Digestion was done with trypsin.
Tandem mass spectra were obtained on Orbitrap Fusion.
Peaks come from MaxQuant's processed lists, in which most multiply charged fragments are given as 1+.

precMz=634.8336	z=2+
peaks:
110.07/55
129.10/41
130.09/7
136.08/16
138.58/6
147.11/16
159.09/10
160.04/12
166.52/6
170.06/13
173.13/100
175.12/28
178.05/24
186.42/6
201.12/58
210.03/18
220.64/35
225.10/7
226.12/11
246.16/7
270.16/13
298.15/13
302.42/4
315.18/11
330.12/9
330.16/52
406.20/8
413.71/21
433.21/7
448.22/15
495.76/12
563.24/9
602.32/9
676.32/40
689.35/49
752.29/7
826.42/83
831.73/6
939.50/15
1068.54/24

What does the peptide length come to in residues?
It contains 11 residues.

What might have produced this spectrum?
TVEIHSNEIAR [99%]

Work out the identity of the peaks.
175.12 y1, 246.16 y2, 602.32 y5, 689.35 y6, 826.42 y7, 413.71 y7²⁺, 939.50 y8, 1068.54 y9, 201.12 b2, 330.16 b3, 173.13 a2, 225.10 internal HS, 110.07 imm(H)

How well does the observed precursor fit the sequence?
Since the calculated m/z is 634.8333, the error works out to +0.5 ppm.

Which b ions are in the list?
b2 and b3.

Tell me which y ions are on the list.
y1, y2, y5, y6, y7, y8 and y9.